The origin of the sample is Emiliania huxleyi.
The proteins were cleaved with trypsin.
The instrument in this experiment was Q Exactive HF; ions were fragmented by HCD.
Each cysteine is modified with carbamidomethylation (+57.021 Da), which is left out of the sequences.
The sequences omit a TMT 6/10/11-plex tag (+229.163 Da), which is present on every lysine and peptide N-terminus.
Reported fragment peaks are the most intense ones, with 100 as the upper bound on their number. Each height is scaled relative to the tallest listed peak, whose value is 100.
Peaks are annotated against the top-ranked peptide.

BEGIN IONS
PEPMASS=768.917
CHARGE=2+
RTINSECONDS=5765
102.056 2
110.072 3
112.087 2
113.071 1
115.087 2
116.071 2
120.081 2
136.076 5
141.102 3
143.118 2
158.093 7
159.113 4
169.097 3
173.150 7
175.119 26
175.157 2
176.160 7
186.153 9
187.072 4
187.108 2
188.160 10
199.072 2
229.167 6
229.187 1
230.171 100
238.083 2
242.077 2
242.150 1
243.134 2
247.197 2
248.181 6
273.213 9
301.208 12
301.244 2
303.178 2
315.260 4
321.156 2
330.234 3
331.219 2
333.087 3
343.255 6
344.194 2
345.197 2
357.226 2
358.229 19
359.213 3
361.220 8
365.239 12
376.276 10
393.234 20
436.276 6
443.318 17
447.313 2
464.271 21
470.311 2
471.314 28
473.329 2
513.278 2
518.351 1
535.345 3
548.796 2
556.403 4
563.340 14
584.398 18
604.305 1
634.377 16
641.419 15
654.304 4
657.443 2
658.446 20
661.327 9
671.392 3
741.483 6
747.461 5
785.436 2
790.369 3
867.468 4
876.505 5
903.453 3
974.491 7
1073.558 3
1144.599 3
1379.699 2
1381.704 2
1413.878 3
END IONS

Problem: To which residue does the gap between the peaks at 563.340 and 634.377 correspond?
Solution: The step is 71.037; alanine (A) has residue mass 71.037 and matches it.

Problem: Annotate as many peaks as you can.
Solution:
imm(E)	102.056
imm(R-NH3)	112.087
imm(Y)	136.076
y1-NH3	158.093
y1	175.119
tag ion	230.171
int AVA	242.150
y3-NH3	344.194
y3	361.220
a1	365.239
b1	393.234
a2	436.276
b2	464.271
a3	535.345
b3	563.340
y6	604.305
b4	634.377
y7	661.327
b5	747.461
y8	790.369
b6	876.505
y9	903.453
y10	974.491
y11	1073.558
y12	1144.599

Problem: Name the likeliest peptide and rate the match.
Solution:
#1 YAVALEGGGESVR - high, 99%